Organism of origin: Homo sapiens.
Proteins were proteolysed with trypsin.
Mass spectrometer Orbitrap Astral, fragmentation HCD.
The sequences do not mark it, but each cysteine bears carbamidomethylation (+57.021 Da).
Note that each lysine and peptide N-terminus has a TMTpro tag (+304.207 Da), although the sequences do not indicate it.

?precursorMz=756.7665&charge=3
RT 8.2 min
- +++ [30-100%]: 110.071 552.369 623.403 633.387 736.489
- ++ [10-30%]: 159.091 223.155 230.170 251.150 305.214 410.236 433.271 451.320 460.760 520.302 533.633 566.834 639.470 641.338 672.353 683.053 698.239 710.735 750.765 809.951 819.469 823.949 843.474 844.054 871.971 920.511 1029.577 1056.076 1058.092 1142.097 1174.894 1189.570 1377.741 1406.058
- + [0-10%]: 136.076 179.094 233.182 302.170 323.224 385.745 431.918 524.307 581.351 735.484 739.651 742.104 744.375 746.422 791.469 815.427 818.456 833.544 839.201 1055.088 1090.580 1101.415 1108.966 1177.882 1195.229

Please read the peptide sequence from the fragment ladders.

A precursor at m/z 756.7665 with charge 3+ means a neutral mass of 2267.278 Da.

For the y series, read from the C-terminus and start from water plus a proton (19.018):
y1 451.320: +432.302 = K(+304.21)
y2 552.369: +101.049 = T
y3 623.403: +71.034 = A
y4 736.489: +113.086 = L/I
From the last y ion up to MH+: 1531.80 = unidentified residues

b ladder as read from the N-terminus, with a proton (1.007) as the base:
b1 433.271: +432.264 = Q with the terminal +304.21
b2 520.302: +87.031 = S
b3 633.387: +113.085 = L/I
b4 819.469: +186.082 = W
b5 920.511: +101.042 = T

From b 920.511, y 736.489 and the neutral mass: 612.29 = unidentified residues

These steps get as far as QSLWT[612.29]LATK, leaving the gaps open. L is written for L/I.

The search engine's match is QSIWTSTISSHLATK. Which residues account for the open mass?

The gap of 612.29 is STISSH, calculated 612.287.
Peptide mass: 2267.277 Da (calculated).

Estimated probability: 0.99
Matched peaks:
mz,ion
110.071,imm(H)
623.403,y3
736.489,y4
633.387,b3
552.369,y2
451.320,y1
819.469,b4
433.271,b1
159.091,imm(W)
920.511,b5
251.150,HL internal
520.302,b2
809.951,y12-NH3++
305.214,intact tag
223.155,HL-CO internal
750.765,precursor-H2O+++
1377.741,b10-H2O
524.307,y7++
791.469,a4
302.170,STI internal
818.456,y12++
1090.580,b7-H2O